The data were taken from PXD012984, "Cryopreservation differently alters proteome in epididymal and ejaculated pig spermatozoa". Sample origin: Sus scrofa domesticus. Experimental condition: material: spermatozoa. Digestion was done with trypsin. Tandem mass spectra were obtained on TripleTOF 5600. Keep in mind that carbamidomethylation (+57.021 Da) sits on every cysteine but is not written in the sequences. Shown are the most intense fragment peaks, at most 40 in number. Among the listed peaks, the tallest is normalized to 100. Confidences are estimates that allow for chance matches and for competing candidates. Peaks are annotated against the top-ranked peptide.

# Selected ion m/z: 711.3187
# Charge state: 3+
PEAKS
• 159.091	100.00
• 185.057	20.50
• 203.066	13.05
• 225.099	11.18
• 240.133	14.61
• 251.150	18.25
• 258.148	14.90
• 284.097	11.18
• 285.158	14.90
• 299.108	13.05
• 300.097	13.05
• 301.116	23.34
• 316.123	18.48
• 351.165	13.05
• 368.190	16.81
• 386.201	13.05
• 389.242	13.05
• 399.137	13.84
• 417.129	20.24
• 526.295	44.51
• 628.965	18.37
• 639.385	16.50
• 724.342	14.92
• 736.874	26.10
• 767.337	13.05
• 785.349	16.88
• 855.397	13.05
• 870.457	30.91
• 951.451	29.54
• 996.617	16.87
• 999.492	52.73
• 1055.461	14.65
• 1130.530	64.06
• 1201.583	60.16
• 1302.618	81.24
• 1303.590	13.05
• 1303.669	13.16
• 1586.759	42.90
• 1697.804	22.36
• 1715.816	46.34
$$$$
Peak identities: 389.242: y3+, 526.295: y4+, 639.385: y5+, 870.457: y7+, 999.492: y8+, 1130.530: y9+, 1201.583: y10+, 1302.618: y11+, 736.874: y13++, 1586.759: y14+, 1715.816: y15+, 951.451: y16++, 258.148: y2-H2O+, 1697.804: y15-H2O+, 399.137: b3-H2O+, 203.066: a2+, 251.150: int(LH), 285.158: int(NGL), 301.116: int(ENG), 159.091: Imm-W
Best match: DDWENGLTAMECALHLEK
Estimated probability: 99%
Modified residues: only the fixed ones
Theoretical neutral mass: 2130.9350 Da
Bond coverage: 12 of 17
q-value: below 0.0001
Observed mass: 2130.934 Da
Order not shown by the fragments: G6-L7, C12-A13, L16-K18